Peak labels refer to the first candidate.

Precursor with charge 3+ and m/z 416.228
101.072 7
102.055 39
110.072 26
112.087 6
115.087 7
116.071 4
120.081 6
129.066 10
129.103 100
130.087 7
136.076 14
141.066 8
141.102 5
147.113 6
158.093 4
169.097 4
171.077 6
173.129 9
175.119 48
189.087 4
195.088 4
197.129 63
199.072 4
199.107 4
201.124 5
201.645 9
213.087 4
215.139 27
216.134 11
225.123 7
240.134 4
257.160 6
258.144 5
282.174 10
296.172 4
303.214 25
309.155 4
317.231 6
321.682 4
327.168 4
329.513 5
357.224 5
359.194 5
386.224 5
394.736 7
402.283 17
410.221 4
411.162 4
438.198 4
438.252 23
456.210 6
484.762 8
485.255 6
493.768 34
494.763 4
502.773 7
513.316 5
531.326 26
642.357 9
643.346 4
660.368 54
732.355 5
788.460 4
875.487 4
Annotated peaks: 175.119 -> y1 +R; 303.214 -> y2 +K; 402.283 -> y3 +V; 201.645 -> y3^2; 531.326 -> y4 +E; 660.368 -> y5 +E; 788.460 -> y6 +K; 394.736 -> y6^2; 875.487 -> y7 +S; 438.252 -> y7^2; 502.773 -> y8^2 +E; 158.093 -> y1-NH3; 513.316 -> y4-H2O; 257.160 -> y4-H2O^2; 642.357 -> y5-H2O; 643.346 -> y5-NH3; 321.682 -> y5-H2O^2; 386.224 -> y6-NH3^2; 493.768 -> y8-H2O^2; 225.123 -> b2-H2O; 102.055 -> a1; 215.139 -> a2; 410.221 -> parent-H2O^3; 216.134 -> internal SK; 240.134 -> internal KE-H2O; 258.144 -> internal KE; 112.087 -> imm. R-NH3
What it could be:
1. ELESKEEVKR | 0.99
PTMs: none
Molecular formula: C52H91N15O20
Theoretical neutral mass: 1245.6565 Da
Share of listed intensity explained: 51%
Backbone bonds with an ion: 8 of 9
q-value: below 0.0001
Measured neutral mass: 1245.662 Da

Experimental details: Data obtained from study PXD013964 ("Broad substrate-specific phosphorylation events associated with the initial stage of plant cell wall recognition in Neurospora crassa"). Origin (species): Neurospora crassa. The sample: strain: FGSC 2489; genotype: wild type; medium: Vogel's salts, pre-grown on 2% sucrose; treatment: D-galacturonic acid + L-rhamnose; dose: 1 mM each; time: 2 minute. The sample was digested using trypsin. These spectra were measured on Q Exactive.